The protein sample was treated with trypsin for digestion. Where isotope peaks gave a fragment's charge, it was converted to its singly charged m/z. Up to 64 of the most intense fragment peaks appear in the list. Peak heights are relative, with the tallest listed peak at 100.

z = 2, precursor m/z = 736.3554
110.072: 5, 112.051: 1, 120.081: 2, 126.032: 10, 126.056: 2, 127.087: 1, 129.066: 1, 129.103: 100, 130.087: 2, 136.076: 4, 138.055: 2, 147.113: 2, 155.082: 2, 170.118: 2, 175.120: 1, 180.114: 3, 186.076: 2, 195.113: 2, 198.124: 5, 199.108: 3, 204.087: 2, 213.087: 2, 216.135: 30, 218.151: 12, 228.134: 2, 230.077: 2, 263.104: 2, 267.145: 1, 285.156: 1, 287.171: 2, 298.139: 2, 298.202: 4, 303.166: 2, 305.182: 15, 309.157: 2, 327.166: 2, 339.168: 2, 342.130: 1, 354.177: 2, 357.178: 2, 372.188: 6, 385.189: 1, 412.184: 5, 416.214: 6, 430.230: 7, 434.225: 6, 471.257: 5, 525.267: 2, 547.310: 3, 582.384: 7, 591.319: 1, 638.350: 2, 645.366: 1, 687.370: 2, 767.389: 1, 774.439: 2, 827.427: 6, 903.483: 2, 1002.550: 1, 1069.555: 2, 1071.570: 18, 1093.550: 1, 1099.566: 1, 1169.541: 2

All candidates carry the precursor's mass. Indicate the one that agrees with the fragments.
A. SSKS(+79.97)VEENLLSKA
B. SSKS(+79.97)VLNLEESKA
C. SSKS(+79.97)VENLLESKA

Answer: C

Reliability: 0.98
Fragment matches: 218.151 is y2 | 285.156 is b3-H2O | 287.171 is y3-H2O | 303.166 is b3 | 305.182 is y3 | 339.168 is internal-ENL-H2O | 357.178 is internal-ENL | 372.188 is b4-H3PO4 | 416.214 is y4-H2O | 434.225 is y4 | 471.257 is b5-H3PO4 | 547.310 is y5 | 687.370 is prec-H3PO4 2+ | 774.439 is y7 | 827.427 is b8-H3PO4 | 903.483 is y8 | 1002.550 is y9 | 1069.555 is b10-H3PO4 | 1071.570 is y10-H3PO4 | 1169.541 is y10